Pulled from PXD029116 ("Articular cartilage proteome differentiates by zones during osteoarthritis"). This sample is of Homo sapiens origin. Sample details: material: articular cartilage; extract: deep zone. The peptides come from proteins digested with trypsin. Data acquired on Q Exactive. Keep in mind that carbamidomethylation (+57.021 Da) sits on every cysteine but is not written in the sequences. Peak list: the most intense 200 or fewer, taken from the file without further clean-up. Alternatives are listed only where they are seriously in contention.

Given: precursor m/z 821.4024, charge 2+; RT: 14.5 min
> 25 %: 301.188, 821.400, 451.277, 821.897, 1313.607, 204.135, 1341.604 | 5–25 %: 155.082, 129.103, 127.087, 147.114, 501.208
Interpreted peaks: none
ID: unassigned